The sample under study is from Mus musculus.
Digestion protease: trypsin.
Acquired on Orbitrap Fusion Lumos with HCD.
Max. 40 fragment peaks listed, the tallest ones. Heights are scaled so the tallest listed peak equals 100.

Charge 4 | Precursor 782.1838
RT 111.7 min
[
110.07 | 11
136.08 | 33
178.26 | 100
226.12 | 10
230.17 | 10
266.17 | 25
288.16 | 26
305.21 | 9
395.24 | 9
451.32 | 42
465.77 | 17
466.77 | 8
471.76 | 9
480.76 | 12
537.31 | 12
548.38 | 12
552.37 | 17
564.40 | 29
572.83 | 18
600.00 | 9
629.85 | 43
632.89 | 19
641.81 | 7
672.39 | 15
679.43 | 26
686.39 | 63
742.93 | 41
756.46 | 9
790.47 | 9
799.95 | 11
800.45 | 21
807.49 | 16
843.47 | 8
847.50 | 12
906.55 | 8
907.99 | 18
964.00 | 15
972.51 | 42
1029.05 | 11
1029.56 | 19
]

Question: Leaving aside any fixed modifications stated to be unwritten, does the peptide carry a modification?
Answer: Yes, namely a TMTpro tag on the N-terminus and a TMTpro tag on K22.

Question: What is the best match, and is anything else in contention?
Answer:
1) [TMTpro]-NFVASHIANILNSEELYVQDLK[TMTpro], probability 0.99

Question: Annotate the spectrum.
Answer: 110.07: immonium H; 136.08: immonium Y; 305.21: tag ion; 395.24: y4-H2O^2+; 451.32: y1; 471.76: b6-H2O^2+; 480.76: b6^2+; 537.31: b7^2+; 564.40: y2; 572.83: b8^2+; 629.85: b9^2+; 679.43: y3; 686.39: b10^2+; 742.93: b11^2+; 790.47: y4-NH3; 799.95: b12^2+; 807.49: y4; 843.47: b13^2+; 906.55: y5; 907.99: b14^2+; 964.00: b15-NH3^2+; 972.51: b15^2+; 1029.05: b16^2+; 1029.56: b16^2+ 13C

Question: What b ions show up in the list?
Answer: b6, b7, b8, b9, b10, b11, b12, b13, b14, b15 and b16.